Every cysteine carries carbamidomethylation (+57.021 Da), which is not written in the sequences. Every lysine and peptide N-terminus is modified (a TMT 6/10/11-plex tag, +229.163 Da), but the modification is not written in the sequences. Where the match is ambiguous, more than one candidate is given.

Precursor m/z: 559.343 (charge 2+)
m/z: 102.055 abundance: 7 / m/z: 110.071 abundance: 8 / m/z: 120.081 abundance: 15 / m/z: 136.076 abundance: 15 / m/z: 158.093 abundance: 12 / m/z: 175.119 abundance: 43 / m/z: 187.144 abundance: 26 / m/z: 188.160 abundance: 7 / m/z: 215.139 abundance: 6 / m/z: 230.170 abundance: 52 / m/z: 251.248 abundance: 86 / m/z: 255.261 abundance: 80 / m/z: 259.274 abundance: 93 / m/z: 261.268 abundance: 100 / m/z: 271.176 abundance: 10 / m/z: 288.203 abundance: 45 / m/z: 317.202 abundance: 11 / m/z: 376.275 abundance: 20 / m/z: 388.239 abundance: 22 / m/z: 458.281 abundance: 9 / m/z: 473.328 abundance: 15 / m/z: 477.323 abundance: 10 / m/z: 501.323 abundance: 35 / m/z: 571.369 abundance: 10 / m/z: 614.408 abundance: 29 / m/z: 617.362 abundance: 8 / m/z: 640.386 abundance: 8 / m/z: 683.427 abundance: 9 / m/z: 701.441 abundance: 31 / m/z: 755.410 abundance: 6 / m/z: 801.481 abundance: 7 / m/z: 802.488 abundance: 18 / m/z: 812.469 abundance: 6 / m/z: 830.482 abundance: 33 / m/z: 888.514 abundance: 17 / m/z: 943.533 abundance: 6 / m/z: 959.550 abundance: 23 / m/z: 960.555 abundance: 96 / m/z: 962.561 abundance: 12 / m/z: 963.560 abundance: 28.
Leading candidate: SALLSEIR
Reliability: very strong
PTMs: only the fixed ones
Chemical formula: C46[13C]4H89N12[15N]O15
Explained intensity: 37%
Backbone bonds with an ion: 7 of 7
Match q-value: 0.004
Measured neutral mass: 1116.671 Da
Interpreted peaks: imm E 102.055; y1-17 158.093; y1 175.119; cleaved tag 230.170; y2-17 271.176; y2 288.203; b1 317.202; b2 388.239; a3 473.328; b3 501.323; b4 614.408; y5 617.362; b5-18 683.427; b5 701.441; y7 801.481; a6 802.488; b6-18 812.469; b6 830.482

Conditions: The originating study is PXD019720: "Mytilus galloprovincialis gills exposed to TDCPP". Sample origin: Mytilus galloprovincialis. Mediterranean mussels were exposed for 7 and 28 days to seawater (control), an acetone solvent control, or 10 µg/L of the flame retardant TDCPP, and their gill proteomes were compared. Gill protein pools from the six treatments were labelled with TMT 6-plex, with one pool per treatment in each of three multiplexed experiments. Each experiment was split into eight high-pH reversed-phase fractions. Recorded for this sample: run type: fraction series; material: gills; mixed conditions: control, solvent control (acetone) and TDCPP 10 µg/L at 7 and 28 days; extract: high pH reversed-phase peptide fraction; fraction: fraction 5. Enzyme used for proteolysis: trypsin. The data come from LTQ Orbitrap Elite.